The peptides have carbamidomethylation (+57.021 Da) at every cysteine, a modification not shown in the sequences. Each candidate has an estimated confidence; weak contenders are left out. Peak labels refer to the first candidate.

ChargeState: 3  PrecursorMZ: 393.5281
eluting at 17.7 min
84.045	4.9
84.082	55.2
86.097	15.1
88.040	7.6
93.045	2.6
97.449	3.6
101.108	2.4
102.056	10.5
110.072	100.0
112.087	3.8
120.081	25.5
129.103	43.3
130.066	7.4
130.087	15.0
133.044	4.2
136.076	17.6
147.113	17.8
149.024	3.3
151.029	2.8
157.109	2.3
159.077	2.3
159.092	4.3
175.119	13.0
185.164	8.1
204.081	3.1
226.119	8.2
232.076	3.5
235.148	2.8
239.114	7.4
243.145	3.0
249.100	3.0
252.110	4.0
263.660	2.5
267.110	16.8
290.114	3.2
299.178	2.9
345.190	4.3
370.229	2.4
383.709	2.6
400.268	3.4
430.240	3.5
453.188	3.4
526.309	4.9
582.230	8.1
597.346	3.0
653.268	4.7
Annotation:
y1 147.11
y4 526.31
y4^2+ 263.66
y5 597.35
y5^2+ 299.18
b2 267.11
b3 453.19
b4 582.23
b5 653.27
y1-H2O 129.10
y1-NH3 130.09
b2-H2O 249.10
a2 239.11
int(NK) 243.15
int(HN) 252.11
immonium E-H2O 84.05
immonium K-NH3 84.08
immonium K 101.11
immonium E 102.06
immonium H 110.07
immonium W 159.09
Best hit: HEWEAHNKK (secure)
Modified residues: none
Calculated mass: 1177.5629 Da
Mass error: -0.3 ppm
Intensity explained: 67%
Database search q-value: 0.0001
Protein's organism: Mus musculus
Measured neutral mass: 1177.562 Da
Order not shown by the fragments: H1-E2, H6-K8

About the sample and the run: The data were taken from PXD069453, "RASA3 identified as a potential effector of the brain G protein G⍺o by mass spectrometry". Organism: Mus musculus. Sample details: material: whole brain lysate immunoprecipitate; treatment: control IgG IP; extract: gel plug in-gel tryptic digest. Protease used: trypsin. The mass spectrometer used for acquisition was Q Exactive Plus.